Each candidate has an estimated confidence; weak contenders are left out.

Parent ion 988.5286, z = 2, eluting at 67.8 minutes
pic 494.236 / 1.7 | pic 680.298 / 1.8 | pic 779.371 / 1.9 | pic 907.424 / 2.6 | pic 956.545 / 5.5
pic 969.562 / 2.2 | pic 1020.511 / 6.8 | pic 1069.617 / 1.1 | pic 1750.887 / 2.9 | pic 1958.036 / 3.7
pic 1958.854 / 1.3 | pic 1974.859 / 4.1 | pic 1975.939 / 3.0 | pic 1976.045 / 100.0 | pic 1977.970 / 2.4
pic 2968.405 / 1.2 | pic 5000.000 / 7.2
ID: HDQIGEVQIPLNTVDLGK
Match confidence: 90%
PTMs: none | Chemical formula: C86H142N24O29 | Explained intensity: 81% | Residues the ladder does not order: H1-I4, G5-E6, P10-K18
Assigned peaks: precursor (1976.045), b9 (1020.511), y9 (956.545), b8 (907.424), b7 (779.371), b6 (680.298), b4 (494.236), y10 (1069.617)

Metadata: The sample derives from Adineta vaga. Conditions of this sample: material: whole animal soluble protein extract. Peptides were generated by digestion with trypsin. Which instrument? timsTOF Pro.